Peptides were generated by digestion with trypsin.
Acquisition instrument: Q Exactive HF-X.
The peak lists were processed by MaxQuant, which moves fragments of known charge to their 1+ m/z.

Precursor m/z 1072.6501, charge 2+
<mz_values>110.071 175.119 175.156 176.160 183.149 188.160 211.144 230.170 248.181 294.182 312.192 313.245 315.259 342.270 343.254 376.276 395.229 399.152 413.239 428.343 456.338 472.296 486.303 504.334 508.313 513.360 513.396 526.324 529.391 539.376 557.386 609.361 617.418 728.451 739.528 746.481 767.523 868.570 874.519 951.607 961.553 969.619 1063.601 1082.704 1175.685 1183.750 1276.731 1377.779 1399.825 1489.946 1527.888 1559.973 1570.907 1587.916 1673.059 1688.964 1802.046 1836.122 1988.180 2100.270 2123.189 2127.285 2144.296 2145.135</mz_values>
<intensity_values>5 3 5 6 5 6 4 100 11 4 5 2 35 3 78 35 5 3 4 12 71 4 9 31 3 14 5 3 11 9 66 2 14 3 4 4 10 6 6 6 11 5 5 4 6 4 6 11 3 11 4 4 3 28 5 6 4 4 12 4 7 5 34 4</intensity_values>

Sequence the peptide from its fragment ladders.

For the precursor at m/z 1072.6501 in charge state 2+, the neutral mass is 2143.286 Da.

Start at 19.018 (water plus a proton) and follow the y series from the C-terminus:
y1 376.276: +357.258 = K(+229.16)
y2 504.334: +128.058 = Q
y3 617.418: +113.084 = L/I
y5 874.519: +257.101 = a gap that fits A + W, or C(+57.02) + P, or E + Q (order open)
y6 961.553: +87.034 = S
y8 1175.685: +214.132 = a gap that fits L/I + T (order open)
y9 1276.731: +101.046 = T
y10 1377.779: +101.048 = T
y12 1587.916: +210.137 = a gap that fits L/I + P (order open)
y13 1688.964: +101.048 = T
y14 1802.046: +113.082 = L/I
Step from the final y ion to the whole peptide (MH+): 342.25 = L/I with the terminal +229.16

b series, N-terminal residue first, counted from a proton (1.007):
b1 343.254: +342.247 = L/I with the terminal +229.16
b2 456.338: +113.084 = L/I
b3 557.386: +101.048 = T
b5 767.523: +210.137 = a gap that fits L/I + P (order open)
b6 868.570: +101.047 = T
b7 969.619: +101.049 = T
b8 1082.704: +113.085 = L/I
b9 1183.750: +101.046 = T
b11 1399.825: +216.075 = a gap that fits D + T, or E + S (order open)
b12 1527.888: +128.063 = Q
Subtract the last b ion from the whole peptide (MH+, less water): 598.39 = a gap of unknown composition

The complement of y 874.519 lies 129.04 from b 1399.825: E

Sequence with mass gaps: [TMT6plex]-LLT(210.137 Da)TTLTSEQLQK[TMT6plex]. I and L are not distinguished.

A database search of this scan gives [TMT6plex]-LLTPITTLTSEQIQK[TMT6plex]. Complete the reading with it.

The gap of 210.137 is PI, calculated 210.137.
Whole peptide: calculated 2143.287 Da, measured 2143.286.

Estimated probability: 0.99
Assignments:
* 230.170 = whole tag
* 343.254 = b1
* 456.338 = b2
* 557.386 = b3
* 376.276 = y1
* 315.259 = a1
* 2144.296 = precursor
* 504.334 = y2
* 1587.916 = y12
* 617.418 = y3
* 428.343 = a2
* 961.553 = y6
* 529.391 = a3
* 1377.779 = y10
* 767.523 = b5
* 539.376 = b3-H2O
* 951.607 = b7-H2O
* 1688.964 = y13
* 1175.685 = y8
* 1276.731 = y9
* 868.570 = b6
* 874.519 = y5
* 312.192 = internal-LTP
* 969.619 = b7
* 183.149 = internal-PI-CO
* 1527.888 = b12
* 1082.704 = b8
* 739.528 = a5
* 1183.750 = b9
* 1802.046 = y14
* 413.239 = internal-TPIT
* 211.144 = internal-PI
* 294.182 = internal-LTP-H2O
* 728.451 = y4-NH3
* 1399.825 = b11
* 526.324 = internal-PITTL